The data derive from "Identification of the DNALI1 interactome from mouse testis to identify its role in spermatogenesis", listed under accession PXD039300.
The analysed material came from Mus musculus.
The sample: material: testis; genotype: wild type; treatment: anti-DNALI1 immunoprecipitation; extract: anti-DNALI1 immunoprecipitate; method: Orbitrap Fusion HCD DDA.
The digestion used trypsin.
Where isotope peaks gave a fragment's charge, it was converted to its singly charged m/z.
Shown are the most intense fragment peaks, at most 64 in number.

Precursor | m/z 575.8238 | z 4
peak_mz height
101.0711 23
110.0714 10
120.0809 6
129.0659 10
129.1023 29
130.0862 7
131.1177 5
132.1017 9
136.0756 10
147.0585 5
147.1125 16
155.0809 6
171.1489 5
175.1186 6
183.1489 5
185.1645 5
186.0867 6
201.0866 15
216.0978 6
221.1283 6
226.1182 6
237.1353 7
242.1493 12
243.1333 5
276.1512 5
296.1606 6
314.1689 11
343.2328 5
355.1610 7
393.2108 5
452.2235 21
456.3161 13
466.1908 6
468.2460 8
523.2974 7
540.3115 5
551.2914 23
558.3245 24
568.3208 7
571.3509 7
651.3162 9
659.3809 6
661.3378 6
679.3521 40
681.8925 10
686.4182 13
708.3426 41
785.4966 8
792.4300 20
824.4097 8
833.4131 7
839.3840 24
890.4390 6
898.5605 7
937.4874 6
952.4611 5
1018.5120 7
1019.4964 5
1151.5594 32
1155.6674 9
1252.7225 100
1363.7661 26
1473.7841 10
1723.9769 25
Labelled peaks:
- 147.11: y1
- 558.32: y6
- 686.42: y7
- 785.50: y8
- 898.56: y9
- 1155.67: y12
- 1252.72: y13
- 237.14: b2
- 452.22: b4
- 551.29: b5
- 276.15: b5^2
- 679.35: b6
- 792.43: b7
- 129.10: y1-18
- 130.09: y1-17
- 540.31: y6-18
- 1363.77: y14-17
- 681.89: y14-18^2
- 661.34: b6-18
- 523.30: a5
- 129.07: int. GA
- 155.08: int. PG
- 201.09: int. AE
- 216.10: int. SQ
- 226.12: int. QP
- 242.15: int. QL
- 243.13: int. EL
- 296.16: int. AEL-18
- 314.17: int. AEL
- 355.16: int. PGAE
- 468.25: int. PGAEL
- 101.07: Q immonium
- 110.07: H immonium
Peptide: VHSQVQLQQPGAELVKPGASVK [99%]
Molecular formula: C101H170N30O31 | Intensity explained: 63% | Bonds covered: 12 of 21